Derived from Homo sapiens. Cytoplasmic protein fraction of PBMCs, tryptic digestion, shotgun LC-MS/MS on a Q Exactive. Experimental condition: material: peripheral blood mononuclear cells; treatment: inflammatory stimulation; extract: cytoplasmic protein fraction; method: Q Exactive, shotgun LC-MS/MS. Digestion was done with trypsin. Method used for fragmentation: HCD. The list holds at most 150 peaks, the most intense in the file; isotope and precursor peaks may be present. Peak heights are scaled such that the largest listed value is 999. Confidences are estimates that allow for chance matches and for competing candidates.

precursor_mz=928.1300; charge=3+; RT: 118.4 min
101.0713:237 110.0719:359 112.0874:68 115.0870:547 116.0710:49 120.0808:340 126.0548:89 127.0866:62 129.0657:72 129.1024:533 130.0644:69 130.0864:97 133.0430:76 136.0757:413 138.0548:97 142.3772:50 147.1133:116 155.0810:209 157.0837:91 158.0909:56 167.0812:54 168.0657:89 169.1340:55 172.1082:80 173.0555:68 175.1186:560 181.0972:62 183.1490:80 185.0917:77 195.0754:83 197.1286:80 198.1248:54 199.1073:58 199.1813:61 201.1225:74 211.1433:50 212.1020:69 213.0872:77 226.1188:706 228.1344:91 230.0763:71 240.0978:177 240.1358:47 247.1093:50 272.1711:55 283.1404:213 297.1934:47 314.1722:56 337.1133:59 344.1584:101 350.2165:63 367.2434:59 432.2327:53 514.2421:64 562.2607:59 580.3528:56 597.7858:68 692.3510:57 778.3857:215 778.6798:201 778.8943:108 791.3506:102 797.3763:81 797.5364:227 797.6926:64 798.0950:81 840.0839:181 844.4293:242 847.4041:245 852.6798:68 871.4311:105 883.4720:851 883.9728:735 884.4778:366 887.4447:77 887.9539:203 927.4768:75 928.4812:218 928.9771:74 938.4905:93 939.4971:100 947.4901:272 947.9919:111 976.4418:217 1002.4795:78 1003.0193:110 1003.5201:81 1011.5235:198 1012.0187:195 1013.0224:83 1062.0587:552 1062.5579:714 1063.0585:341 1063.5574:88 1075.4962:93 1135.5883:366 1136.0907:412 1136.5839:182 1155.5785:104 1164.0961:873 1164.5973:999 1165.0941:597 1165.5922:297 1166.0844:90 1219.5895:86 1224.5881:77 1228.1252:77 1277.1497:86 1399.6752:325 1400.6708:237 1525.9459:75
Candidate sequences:
#1 DGGPQGFTQQPLRPNLVETSC(cam)PNIR via the M+1 peak [fairly high]
Mods: carbamidomethylation on C21; Explained intensity: 57%; Species: Homo sapiens; Order not shown by the fragments: D1-G2, P11-R13, P14-N15, L16-V17, T19-I24
Peak identities:
175.1186 y1
847.4041 y7
976.4418 y8
1399.6752 y12
883.4720 y15^2+
947.4901 y16^2+
1011.5235 y17^2+
1062.0587 y18^2+
1135.5883 y19^2+
1164.0961 y20^2+
1228.1252 y21^2+
173.0555 b2
230.0763 b3
797.3763 b15^2+
158.0909 y1-NH3
938.4905 y16-H2O^2+
1003.0193 y17-NH3^2+
1155.5785 y20-NH3^2+
212.1020 internal GGP
283.1404 internal GPQ
367.2434 internal PLR
101.0713 Q immonium
112.0874 R-NH3 immonium
120.0808 F immonium
133.0430 C(cam) immonium
883.9728 y15^2+ isotope
884.4778 y15^2+ 2nd isotope
947.9919 y16^2+ isotope
1003.5201 y17-NH3^2+ isotope
1012.0187 y17^2+ isotope
1062.5579 y18^2+ isotope
1063.0585 y18^2+ 2nd isotope
1063.5574 y18^2+ 3rd isotope
1136.0907 y19^2+ isotope
1136.5839 y19^2+ 2nd isotope
1164.5973 y20^2+ isotope
1165.0941 y20^2+ 2nd isotope
1165.5922 y20^2+ 3rd isotope
1400.6708 y12 isotope